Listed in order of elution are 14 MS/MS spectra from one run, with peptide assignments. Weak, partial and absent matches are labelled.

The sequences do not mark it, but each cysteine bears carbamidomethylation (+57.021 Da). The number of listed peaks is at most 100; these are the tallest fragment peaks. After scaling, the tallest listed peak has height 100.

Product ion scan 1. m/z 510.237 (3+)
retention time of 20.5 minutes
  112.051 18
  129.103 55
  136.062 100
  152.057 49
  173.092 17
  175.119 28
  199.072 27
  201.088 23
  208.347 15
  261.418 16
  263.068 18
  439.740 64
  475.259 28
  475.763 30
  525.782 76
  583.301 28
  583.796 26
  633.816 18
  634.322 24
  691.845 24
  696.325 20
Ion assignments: y1 +R 175.119, y7²⁺ 439.740, y8²⁺ +A 475.259, y9²⁺ +T 525.782, y10²⁺ +D 583.301, y11²⁺ +T 633.816, b2 +M[+15.9949]D 263.068, b2-CH4SO 199.072, y8²⁺+i 475.763, y11²⁺+i 634.322
Candidate sequences: {"M[+15.9949]DTDTAGPYSK[+42.0470]ER": 0.80}

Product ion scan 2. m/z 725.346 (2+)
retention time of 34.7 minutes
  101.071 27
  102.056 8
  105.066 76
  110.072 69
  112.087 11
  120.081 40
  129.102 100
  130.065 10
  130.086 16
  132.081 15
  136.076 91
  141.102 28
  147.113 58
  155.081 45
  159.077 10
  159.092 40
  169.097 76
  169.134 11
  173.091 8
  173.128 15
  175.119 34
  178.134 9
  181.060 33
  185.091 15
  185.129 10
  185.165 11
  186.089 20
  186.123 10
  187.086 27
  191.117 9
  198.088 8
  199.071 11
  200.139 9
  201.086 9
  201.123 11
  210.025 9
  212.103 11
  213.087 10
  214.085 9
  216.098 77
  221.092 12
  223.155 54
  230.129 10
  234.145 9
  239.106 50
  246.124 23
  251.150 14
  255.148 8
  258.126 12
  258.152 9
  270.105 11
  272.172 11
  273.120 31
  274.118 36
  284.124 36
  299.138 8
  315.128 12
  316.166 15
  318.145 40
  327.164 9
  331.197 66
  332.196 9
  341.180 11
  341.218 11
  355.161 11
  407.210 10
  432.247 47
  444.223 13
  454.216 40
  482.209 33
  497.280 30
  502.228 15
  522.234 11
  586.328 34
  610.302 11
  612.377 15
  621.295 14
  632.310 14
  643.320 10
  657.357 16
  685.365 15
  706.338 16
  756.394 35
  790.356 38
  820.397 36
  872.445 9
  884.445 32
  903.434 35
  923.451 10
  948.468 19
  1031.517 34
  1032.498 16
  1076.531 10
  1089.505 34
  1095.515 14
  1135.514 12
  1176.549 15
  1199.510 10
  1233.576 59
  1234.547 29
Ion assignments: y1 +K 147.113, y2 +S 234.145, y3 +P 331.197, y4 +T 432.247, y7 +NED 790.356, y8 +I 903.434, y9 +W 1089.505, y10 +S 1176.549, y11 +G 1233.576, b2 +SQ 216.098, b3 +G 273.120, y1-H2O 129.102, y1-NH3 130.086, b2-H2O 198.088, b2-NH3 199.071, internal GSWI 444.223, immonium Q 101.071, immonium E 102.056, immonium W 159.092
Candidate sequences: {"SQGSWINEDTPSK at M+1": 0.90}
Modified residues: none; Molecular formula: C61H93N17O24; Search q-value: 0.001; Taxon: Phaeocystis antarctica

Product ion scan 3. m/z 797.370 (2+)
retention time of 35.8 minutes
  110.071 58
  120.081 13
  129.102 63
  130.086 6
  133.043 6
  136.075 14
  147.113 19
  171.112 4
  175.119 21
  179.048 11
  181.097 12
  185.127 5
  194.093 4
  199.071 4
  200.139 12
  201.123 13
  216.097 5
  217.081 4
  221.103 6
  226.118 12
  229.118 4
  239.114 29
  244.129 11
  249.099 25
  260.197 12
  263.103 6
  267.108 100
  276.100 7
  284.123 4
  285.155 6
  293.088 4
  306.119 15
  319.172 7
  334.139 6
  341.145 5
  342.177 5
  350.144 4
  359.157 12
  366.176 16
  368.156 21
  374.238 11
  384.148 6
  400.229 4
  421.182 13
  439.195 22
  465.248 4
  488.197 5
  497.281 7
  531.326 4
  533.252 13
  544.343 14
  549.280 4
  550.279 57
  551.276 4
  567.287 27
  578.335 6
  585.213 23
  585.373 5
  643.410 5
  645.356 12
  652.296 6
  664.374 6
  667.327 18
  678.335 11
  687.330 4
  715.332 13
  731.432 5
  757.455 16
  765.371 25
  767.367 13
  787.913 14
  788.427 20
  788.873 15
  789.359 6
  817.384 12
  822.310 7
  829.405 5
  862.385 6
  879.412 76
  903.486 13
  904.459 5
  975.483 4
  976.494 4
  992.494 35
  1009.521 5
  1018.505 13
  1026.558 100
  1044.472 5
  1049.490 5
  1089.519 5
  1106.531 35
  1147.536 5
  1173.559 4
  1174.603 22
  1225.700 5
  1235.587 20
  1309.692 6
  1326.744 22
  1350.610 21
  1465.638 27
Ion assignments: y1 +R 175.119, y4 +PFM 550.279, y5 +Q 678.335, y6 +S 765.371, y7 +N 879.412, y8 +I 992.494, y9 +N 1106.531, y10 +E 1235.587, y11 +D 1350.610, y12 +D 1465.638, b2 +KD 244.129, b3 +D 359.157, b4 +E 488.197, b6 +NI 715.332, b9 +NSQ 1044.472, y4-NH3 533.252, y7-NH3 862.385, y8-NH3 975.483, y9-NH3 1089.519, b2-H2O 226.118, b3-H2O 341.145, b5-NH3 585.213, a6 687.330, internal NIN 342.177, immonium F 120.081, y8-NH3+i 976.494
Candidate sequences: {"KDDENINSQPFMR": 0.99}
Modified residues: none; Molecular formula: C66H104N20O24S; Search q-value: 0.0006; Taxon: Phaeocystis antarctica; Specificity: one end was not made by the enzyme

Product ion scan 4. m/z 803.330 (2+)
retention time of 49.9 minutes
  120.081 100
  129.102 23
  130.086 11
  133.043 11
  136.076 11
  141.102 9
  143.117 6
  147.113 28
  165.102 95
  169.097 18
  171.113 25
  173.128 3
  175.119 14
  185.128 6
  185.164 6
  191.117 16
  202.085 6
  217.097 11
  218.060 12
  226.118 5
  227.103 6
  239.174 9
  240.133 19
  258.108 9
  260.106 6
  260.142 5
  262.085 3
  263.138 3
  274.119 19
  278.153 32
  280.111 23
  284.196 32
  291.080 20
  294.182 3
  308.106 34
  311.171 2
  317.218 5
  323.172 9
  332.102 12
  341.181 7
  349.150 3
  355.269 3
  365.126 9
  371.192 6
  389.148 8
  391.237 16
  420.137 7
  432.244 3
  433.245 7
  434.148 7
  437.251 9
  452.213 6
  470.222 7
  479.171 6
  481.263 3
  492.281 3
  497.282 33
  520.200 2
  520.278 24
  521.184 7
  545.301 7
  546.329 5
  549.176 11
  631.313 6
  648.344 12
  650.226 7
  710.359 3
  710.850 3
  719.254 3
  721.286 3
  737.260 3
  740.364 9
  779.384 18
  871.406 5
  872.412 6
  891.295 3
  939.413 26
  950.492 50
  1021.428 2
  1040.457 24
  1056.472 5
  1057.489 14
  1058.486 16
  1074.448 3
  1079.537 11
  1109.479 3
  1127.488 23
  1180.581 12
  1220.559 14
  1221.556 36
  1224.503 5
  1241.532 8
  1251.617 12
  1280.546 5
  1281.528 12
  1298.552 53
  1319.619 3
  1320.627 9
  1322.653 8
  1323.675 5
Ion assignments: y1 +K 147.113, y2 +M 278.153, y3 +I 391.237, y4 +E 520.278, y5 +Q 648.344, y6 +M 779.384, y7 +C 939.413, y8 +T 1040.457, y9 +S 1127.488, y10 +N 1241.532, y11 +G 1298.552, b2 +FC 308.106, b3 +G 365.126, b4 +N 479.171, y1-H2O 129.102, y1-NH3 130.086, y2-H2O 260.142, y5-NH3 631.313, y9-H2O 1109.479, y10-NH3 1224.503, y11-H2O 1280.546, y11-NH3 1281.528, y12-NH3²⁺ 721.286, b5-NH3 549.176, b6-NH3 650.226, a2 280.111, internal CGN 332.102, internal QEI 371.192, internal MQE 389.148, internal CMQ 420.137, internal TCMQ 521.184, immonium F 120.081, immonium C(cam) 133.043
Candidate sequences: {"FCGNSTCMQEIMK": 0.99}
Modified residues: only the fixed ones; Molecular formula: C64H104N18O22S4; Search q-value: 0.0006; Taxon: Phaeocystis antarctica; Specificity: one end was not made by the enzyme

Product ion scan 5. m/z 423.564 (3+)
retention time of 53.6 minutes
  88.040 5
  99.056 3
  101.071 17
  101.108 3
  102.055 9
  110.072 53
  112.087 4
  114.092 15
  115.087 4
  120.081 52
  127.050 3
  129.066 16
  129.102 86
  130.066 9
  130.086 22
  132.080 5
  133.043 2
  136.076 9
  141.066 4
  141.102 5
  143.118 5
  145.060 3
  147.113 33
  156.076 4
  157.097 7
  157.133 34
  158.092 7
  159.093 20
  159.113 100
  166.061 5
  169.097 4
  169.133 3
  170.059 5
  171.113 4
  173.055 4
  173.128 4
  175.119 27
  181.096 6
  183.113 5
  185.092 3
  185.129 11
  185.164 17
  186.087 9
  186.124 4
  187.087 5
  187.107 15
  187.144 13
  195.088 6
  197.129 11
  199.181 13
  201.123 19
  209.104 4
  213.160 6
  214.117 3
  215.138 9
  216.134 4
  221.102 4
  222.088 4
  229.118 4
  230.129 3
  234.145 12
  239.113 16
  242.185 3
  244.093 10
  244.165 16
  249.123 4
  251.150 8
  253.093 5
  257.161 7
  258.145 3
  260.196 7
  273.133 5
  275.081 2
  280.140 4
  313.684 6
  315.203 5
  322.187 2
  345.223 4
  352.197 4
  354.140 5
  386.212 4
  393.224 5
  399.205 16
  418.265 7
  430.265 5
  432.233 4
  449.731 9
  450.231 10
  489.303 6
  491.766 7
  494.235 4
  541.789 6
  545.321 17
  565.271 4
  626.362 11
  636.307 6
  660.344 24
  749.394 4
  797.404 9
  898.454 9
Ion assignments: y1 +K 147.113, y2 +S 234.145, y4 +AL 418.265, y5 +A 489.303, y6 +H 626.362, y6²⁺ 313.684, y10²⁺ 491.766, b2 +AG 129.066, b3 +G 186.087, y1-H2O 129.102, y1-NH3 130.086, y2-H2O 216.134, y4-NH3²⁺ 201.123, a2 101.071, a3 158.092, internal GGV 214.117, internal GDA 244.093, internal HAA 280.140, internal AIH 322.187, internal AIHA 393.224, immonium D 88.040, immonium K 101.108, immonium H 110.072
Candidate sequences: {"AGGVGDAIHAALSK at M+2": 0.90}
Modified residues: none; Molecular formula: C54H91N17O18; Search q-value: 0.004; Taxon: Phaeocystis antarctica

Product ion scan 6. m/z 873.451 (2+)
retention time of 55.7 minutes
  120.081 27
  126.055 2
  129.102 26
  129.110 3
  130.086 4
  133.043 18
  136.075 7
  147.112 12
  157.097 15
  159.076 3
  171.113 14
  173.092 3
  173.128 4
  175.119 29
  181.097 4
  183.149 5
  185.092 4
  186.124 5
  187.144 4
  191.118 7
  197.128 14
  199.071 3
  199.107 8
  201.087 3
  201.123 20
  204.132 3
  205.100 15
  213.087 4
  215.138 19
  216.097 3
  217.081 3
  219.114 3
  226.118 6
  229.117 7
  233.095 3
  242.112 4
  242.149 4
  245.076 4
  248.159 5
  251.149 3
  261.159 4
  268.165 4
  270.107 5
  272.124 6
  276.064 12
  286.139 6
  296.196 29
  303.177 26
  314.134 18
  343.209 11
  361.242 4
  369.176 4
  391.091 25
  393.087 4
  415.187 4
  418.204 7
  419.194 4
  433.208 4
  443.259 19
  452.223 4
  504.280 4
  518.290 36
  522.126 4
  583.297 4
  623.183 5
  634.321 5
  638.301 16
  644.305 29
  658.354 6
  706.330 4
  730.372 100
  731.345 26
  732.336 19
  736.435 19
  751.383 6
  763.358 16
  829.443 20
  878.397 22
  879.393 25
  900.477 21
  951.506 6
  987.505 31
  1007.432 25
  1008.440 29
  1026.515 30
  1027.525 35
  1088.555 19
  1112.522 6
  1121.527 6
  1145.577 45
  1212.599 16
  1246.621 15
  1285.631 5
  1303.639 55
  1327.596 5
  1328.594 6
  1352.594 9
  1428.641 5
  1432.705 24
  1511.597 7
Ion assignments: y1 +R 175.119, y4 +LTE 518.290, y6 +PD 730.372, y7 +V 829.443, y8 +A 900.477, y9 +S 987.505, y10 +T 1088.555, y11 +G 1145.577, y12 +T 1246.621, y13 +G 1303.639, y14 +E 1432.705, b2 +LT 215.138, y13-H2O 1285.631, b2-H2O 197.128, b3-H2O 296.196, a2 187.144, internal GTG 216.097, internal AVP 268.165, internal VEG 286.139
Candidate sequences: {"LTVEGTGTSAVPDLTER": 0.99}
Modified residues: none; Molecular formula: C73H124N20O29; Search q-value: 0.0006; Specificity: one end was not made by the enzyme

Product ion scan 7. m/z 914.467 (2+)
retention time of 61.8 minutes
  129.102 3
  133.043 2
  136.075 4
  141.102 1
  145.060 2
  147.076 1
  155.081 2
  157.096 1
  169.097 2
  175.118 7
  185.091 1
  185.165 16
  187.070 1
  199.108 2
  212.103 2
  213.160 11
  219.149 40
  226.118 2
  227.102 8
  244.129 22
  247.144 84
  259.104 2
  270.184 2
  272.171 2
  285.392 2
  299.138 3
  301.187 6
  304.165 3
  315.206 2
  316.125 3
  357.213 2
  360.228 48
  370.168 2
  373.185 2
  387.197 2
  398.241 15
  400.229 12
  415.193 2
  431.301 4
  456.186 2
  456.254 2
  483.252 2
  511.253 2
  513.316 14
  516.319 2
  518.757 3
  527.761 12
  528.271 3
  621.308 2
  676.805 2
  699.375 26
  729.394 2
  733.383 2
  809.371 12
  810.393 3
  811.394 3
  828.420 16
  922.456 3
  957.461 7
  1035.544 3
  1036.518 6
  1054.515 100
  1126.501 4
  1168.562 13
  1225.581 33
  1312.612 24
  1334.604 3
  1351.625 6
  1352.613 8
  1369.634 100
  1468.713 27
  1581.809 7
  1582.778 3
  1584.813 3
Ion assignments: y1 +Q 147.076, y2 +P 244.129, y3 +R 400.229, y4 +L 513.316, y6 +GE 699.375, y7 +E 828.420, y8 +E 957.461, y9 +P 1054.515, y9²⁺ 527.761, y10 +N 1168.562, y11 +G 1225.581, y12 +S 1312.612, y13 +G 1369.634, y14 +V 1468.713, b2 +FV 247.144, b3 +L 360.228, b5 +VG 516.319, b15 1584.813, y2-H2O 226.118, y2-NH3 227.102, y7-NH3 811.394, y9-H2O²⁺ 518.757, y13-H2O 1351.625, y13-NH3 1352.613, y13-NH3²⁺ 676.805, a2 219.149, internal VG-CO 129.102, internal GS 145.060, internal VG 157.096, internal VL-CO 185.165, internal EG 187.070, internal NP 212.103, internal VL 213.160, internal SGN 259.104, internal GSGN 316.125, internal LVGS 357.213, internal GELR 456.254
Candidate sequences: {"FVLVGSGNPEEGELRPQ": 0.99}
Modified residues: none; Molecular formula: C80H126N22O27; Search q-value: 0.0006; Taxon: Phaeocystis antarctica; Specificity: one end was not made by the enzyme

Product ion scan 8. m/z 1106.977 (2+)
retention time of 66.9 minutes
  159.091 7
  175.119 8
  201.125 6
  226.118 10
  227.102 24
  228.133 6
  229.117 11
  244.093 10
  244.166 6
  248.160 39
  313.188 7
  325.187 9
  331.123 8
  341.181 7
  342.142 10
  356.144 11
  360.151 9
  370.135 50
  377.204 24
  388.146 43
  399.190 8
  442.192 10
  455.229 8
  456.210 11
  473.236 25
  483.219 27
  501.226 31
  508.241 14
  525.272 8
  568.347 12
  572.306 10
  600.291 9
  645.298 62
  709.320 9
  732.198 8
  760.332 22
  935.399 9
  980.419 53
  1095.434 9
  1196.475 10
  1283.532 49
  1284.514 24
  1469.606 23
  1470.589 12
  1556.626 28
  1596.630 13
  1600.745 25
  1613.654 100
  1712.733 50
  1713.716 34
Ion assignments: y2 +SK[+14.0157] 248.160, y3 +E 377.204, y4 +M 508.241, y5 +H 645.298, y6 +D 760.332, y8 +GY 980.419, y9 +D 1095.434, y10 +T 1196.475, y11 +S 1283.532, y12 +W 1469.606, y13 +S 1556.626, y14 +G 1613.654, y15 +V 1712.733, b5 388.146, b6 +I 501.226, b7 +V 600.291, y14-NH3 1596.630, b5-H2O 370.135, b6-H2O 483.219, a5 360.151, a6 473.236, a7 572.306, internal DI-CO 201.125, internal DI 229.117, internal GAD 244.093, internal SGAD 331.123, immonium W 159.091
Candidate sequences: {"GSGADIVGSWSTDGYDHMESK[+14.0157]": 0.65, "GSGADIVGSWSTDGYDHME[+14.0157]SK": 0.10}

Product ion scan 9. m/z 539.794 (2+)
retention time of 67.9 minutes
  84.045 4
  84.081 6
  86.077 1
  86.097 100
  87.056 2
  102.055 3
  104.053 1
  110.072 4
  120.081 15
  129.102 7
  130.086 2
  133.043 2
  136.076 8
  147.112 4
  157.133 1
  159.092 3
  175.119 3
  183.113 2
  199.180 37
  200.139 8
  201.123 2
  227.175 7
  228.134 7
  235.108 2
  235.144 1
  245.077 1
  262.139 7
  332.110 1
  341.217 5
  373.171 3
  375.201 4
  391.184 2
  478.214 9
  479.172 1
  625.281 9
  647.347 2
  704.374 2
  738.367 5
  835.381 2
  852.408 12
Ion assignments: y1 +K 147.112, y2 +D 262.139, y3 +E 391.184, y4 +S 478.214, y5 +F 625.281, y6 +L 738.367, y7 +N 852.408, b2 +LI 227.175, b3 +N 341.217, y1-H2O 129.102, y1-NH3 130.086, y3-H2O 373.171, y7-NH3 835.381, a2 199.180, internal IN-CO 200.139, internal IN 228.134, internal FS 235.108, internal ED 245.077, internal SED 332.110, internal NLF 375.201, immonium E-H2O 84.045, immonium K-NH3 84.081, immonium L/I 86.097, immonium N 87.056, immonium E 102.055, immonium F 120.081
Candidate sequences: {"LINLFSEDK": 0.99}
Modified residues: none; Molecular formula: C49H79N11O16; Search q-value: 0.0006; Taxon: Phaeocystis antarctica; Specificity: one end was not made by the enzyme

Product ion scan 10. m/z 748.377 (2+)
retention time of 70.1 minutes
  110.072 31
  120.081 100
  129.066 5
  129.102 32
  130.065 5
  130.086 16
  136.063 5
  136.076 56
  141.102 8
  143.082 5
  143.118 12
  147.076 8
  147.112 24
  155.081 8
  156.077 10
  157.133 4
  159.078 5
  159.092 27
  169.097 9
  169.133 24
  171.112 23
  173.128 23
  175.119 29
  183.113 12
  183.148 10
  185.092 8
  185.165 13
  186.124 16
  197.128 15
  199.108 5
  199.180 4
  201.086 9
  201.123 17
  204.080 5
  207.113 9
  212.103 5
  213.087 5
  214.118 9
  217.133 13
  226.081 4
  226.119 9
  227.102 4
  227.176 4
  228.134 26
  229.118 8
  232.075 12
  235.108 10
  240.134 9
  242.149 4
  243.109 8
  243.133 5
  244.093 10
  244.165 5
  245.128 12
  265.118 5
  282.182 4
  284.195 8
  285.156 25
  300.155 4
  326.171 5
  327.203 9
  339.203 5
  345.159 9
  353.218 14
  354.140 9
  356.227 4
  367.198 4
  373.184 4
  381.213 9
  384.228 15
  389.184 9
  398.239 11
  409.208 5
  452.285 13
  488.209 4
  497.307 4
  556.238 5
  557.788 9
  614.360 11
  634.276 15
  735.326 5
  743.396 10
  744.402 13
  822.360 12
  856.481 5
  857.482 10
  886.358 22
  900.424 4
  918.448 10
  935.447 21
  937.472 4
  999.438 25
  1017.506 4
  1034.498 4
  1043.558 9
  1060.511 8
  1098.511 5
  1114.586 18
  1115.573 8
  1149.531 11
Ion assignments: y1 +K 147.112, y9 918.448, y10 +V 1017.506, y11 +P 1114.586, y11²⁺ 557.788, b2 +FS 235.108, y1-H2O 129.102, y1-NH3 130.086, y2-H2O 186.124, y9-H2O 900.424, a2 207.113, immonium F 120.081
Candidate sequences: {"FSFPVEQSALDAGK": 0.60}

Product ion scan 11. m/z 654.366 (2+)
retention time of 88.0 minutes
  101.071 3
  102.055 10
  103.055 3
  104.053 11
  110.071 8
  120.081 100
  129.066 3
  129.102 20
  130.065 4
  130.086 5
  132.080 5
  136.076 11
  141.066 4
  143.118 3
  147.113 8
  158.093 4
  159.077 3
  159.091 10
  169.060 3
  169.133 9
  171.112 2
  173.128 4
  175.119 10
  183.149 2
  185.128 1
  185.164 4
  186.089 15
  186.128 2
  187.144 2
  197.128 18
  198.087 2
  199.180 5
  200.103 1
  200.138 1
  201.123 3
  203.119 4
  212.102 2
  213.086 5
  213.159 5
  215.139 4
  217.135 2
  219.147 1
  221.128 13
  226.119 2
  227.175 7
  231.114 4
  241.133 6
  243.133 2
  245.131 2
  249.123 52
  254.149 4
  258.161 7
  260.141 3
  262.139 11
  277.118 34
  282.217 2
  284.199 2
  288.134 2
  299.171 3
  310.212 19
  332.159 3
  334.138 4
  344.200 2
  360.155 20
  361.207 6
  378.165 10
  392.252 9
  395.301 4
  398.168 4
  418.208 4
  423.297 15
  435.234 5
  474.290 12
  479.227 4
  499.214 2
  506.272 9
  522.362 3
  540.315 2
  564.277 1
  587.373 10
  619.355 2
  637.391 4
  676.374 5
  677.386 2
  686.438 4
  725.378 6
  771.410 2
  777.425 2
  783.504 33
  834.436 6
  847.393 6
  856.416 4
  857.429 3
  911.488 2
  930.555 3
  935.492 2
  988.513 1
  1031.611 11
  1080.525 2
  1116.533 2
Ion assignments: y1 +K 147.113, y2 +D 262.139, y3 +V 361.207, y4 +L 474.290, y5 +I 587.373, y6 +V 686.438, y7 +P 783.504, y7²⁺ 392.252, y8 +F 930.555, y9 +T 1031.611, b2 +FE 277.118, b3 +T 378.165, b7 834.436, y1-H2O 129.102, y1-NH3 130.086, b3-H2O 360.155, a2 249.123, internal PV-CO 169.133, internal VI-CO 185.164, internal PV 197.128, internal IL-CO 199.180, internal VI 213.159, internal IL 227.175, internal PVI 310.212, internal PVIL 423.297, internal PVILV 522.362, internal PVILVD 637.391, immonium E 102.055, immonium F 120.081
Candidate sequences: {"FETFPVILVDK": 0.99}
Modified residues: none; Molecular formula: C64H98N12O17; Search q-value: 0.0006; Taxon: Phaeocystis antarctica; Specificity: one end was not made by the enzyme

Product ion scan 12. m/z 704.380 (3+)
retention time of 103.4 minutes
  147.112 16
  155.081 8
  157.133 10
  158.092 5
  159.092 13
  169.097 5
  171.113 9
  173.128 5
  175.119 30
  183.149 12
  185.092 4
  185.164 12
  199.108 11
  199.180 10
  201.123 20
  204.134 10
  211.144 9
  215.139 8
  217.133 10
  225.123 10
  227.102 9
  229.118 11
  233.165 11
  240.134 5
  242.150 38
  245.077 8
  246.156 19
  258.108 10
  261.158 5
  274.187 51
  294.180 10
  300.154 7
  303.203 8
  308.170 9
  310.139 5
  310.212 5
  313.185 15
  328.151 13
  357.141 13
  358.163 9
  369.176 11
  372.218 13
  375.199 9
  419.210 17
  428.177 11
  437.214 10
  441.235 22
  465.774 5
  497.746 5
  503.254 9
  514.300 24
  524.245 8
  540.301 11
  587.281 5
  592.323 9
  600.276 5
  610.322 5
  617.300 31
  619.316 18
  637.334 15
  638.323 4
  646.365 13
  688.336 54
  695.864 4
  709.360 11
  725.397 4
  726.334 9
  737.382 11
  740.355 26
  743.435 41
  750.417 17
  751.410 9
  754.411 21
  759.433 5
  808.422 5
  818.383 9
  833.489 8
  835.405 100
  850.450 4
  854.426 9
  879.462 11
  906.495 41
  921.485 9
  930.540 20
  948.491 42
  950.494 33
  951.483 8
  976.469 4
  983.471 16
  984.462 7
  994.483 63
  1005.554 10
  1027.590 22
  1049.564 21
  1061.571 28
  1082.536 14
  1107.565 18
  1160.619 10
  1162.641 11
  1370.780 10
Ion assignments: y1 +R 175.119, y2 +V 274.187, y7 833.489, y8 +P 930.540, y8²⁺ 465.774, y9 +P 1027.590, y9²⁺ 514.300, b8 854.426, b9 +E 983.471, b10 +V 1082.536, y1-NH3 158.092, b2-H2O 240.134, b3-H2O²⁺ 169.097
Candidate sequences: {"KEPAAEVEEVPPFALLDVR at M+2": 0.90}
Modified residues: none; Molecular formula: C96H153N23O30; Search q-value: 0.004; Taxon: Phaeocystis antarctica
Likely co-fragmented peptide: LQAPSGDAPLVLLFANQEAR, charge 3, m/z 704.05; its peaks: b2 242.150, y2 246.156, b3 313.185, y3 375.199, y4 503.254, y5 617.300, y6 688.336, b8 740.355, y7 835.405, y8 948.491, b10 950.494, b11 1049.564, y9 1061.571, b12 1162.641, y12 1370.780

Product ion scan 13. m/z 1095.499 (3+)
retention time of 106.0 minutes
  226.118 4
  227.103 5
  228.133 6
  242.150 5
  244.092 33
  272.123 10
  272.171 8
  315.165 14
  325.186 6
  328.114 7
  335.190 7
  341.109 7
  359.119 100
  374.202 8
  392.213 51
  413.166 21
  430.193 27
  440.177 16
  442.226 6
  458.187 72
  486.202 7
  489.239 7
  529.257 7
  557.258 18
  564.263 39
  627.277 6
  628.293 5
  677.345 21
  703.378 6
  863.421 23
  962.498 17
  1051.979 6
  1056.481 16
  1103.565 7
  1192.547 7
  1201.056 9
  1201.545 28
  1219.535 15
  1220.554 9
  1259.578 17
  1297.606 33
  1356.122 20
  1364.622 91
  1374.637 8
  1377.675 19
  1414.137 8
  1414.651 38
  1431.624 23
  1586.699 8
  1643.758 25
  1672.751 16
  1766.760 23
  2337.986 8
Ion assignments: y3 +STK 335.190, y4 +G 392.213, y6 +GD 564.263, y7 +L 677.345, y8 +W 863.421, y9 +V 962.498, y12 +GYD 1297.606, y15 +YPD 1672.751, y20²⁺ 1201.056, y23²⁺ +PDD 1364.622, y24²⁺ +V 1414.137, b3 +DAG 244.092, b4 +D 359.119, b5 +V 458.187, b6 +V 557.258, y4-H2O 374.202, y5-H2O 489.239, y20-NH3²⁺ 1192.547, y23-NH3²⁺ 1356.122, b4-H2O 341.109, b5-H2O 440.177, a5 430.193, a6 529.257, internal GDV 272.123, internal PDD 328.114
Candidate sequences: {"DAGDVVPDDW[+15.9949]LWARYPDGYDVWLGDGSTK": 0.15, "DAGDVVPDDWLW[+15.9949]ARYPDGYDVWLGDGSTK": 0.15}

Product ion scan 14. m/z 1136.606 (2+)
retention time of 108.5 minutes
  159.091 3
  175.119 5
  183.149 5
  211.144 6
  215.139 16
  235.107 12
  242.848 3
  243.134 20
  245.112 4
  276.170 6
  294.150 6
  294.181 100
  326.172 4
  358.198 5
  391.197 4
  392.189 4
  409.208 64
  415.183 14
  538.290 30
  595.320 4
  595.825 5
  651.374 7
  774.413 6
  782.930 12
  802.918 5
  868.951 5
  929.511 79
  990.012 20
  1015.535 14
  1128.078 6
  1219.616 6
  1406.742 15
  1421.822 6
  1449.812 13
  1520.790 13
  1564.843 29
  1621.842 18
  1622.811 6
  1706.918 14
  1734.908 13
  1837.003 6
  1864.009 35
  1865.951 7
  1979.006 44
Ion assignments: y2 +FK 294.181, y3 +D 409.208, y15²⁺ 929.511, y17²⁺ +GD 1015.535, b2 +LE 243.134, b4 +GD 415.183, b17 1979.006, b17²⁺ 990.012, y2-H2O 276.170, y3-H2O 391.197, a2 215.139, p-NH3²⁺ 1128.078, internal PL-CO 183.149, internal PL 211.144, internal DPL 326.172
Candidate sequences: {"LEGDPLM[+15.9949]IK[+42.0470]GFYNTLLDFK": 0.30}

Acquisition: The biological material was derived from Phaeocystis antarctica. Tryptic digests of culture proteins; trap and C18 reverse-phase nano-LC (140 min gradient) on a Q Exactive Orbitrap, data-dependent top-10 MS2, label-free. Digest: trypsin. Spectra were acquired on Q Exactive.